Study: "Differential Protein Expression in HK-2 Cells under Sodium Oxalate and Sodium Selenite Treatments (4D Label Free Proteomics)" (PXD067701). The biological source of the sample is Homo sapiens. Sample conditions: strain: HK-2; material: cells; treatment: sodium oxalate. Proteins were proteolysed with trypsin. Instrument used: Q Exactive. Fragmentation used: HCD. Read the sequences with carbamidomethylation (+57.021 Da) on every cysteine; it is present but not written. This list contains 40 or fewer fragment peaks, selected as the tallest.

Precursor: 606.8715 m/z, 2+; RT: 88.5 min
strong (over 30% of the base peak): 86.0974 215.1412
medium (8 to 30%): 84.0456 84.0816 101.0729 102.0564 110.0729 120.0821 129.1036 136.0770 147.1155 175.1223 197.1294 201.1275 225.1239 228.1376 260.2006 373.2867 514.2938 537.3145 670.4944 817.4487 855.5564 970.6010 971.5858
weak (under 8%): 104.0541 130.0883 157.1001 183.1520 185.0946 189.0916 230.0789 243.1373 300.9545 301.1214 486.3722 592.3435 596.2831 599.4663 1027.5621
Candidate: EIDGQALLLLK (0.99)
Elemental formula: C55H97N13O17; Intensity explained: 59%; Bonds covered: 6 of 10; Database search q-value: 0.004; Termini: one end was not made by the enzyme; Stretches of unproven order: E1-I2, D3-Q5, A6-L7
Fragment annotation: y1 = 147.1155, y2 = 260.2006, y3 = 373.2867, y4 = 486.3722, y6 = 670.4944, y9 = 970.6010, b2 = 243.1373, y1-H2O = 129.1036, y1-NH3 = 130.0883, b2-H2O = 225.1239, b6-H2O = 596.2831, a1 = 102.0564, a2 = 215.1412, imm(E-H2O) = 84.0456, imm(K-NH3) = 84.0816, imm(L/I) = 86.0974, imm(Q) = 101.0729